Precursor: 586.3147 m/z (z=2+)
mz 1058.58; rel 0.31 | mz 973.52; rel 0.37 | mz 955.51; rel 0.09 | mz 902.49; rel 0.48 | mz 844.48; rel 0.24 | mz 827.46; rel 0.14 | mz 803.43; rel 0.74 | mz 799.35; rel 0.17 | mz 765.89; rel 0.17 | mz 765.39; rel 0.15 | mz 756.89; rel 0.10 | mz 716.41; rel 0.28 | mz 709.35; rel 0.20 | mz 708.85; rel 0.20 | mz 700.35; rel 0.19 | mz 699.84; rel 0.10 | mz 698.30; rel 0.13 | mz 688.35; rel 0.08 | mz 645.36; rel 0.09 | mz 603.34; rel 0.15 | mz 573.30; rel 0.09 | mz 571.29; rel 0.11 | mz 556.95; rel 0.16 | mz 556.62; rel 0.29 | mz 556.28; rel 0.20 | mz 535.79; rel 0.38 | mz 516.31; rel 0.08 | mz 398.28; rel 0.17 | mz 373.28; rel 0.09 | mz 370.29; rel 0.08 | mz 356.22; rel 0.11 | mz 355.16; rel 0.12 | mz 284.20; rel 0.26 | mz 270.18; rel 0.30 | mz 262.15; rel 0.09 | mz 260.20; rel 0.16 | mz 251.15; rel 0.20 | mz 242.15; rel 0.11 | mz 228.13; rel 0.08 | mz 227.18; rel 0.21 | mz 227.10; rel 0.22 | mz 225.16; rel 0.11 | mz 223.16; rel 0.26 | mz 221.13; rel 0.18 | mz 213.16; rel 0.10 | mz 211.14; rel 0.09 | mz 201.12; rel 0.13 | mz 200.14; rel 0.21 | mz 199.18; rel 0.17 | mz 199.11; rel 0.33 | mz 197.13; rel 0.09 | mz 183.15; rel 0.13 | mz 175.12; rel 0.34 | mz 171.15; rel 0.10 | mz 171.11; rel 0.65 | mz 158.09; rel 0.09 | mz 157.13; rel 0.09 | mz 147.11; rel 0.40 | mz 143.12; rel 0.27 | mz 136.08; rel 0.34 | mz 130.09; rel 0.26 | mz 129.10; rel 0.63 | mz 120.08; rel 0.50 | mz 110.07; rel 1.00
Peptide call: TPEQLDDILK
Match confidence: 0.99
Modified residues: none
Molecular formula: C51H86N12O19
Precursor mass error: +1.4 ppm
Matched intensity: 30%
Bond coverage: 7 of 9
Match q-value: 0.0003
Source protein: Sodium/potassium-transporting ATPase subunit alpha-1 (ATP1A1, Q08DA1)
Taxon: Bos taurus
Precursor neutral mass: 1170.615 Da
Peptide ends: one end was not made by the enzyme
Order not fixed by the main ion series: Q4-L5
Peak labels:
129.10 → y(1)-H2O
130.09 → y(1)-NH3
147.11 → y(1)
171.11 → a(2)
199.11 → b(2)
260.20 → y(2)
355.16 → internal-PEQ
373.28 → y(3)
535.79 → y(9)^2
603.34 → y(5)
698.30 → internal-PEQLDD
799.35 → b(7)
827.46 → y(7)-NH3
844.48 → y(7)
955.51 → y(8)-H2O
973.52 → y(8)

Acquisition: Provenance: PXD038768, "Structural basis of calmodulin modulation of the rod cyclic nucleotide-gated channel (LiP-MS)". Organism(s): Bos taurus. Experimental condition: material: rod outer segment membranes. The enzyme used for digestion was trypsin. MS instrument: Orbitrap Exploris 480 | fragmentation: HCD.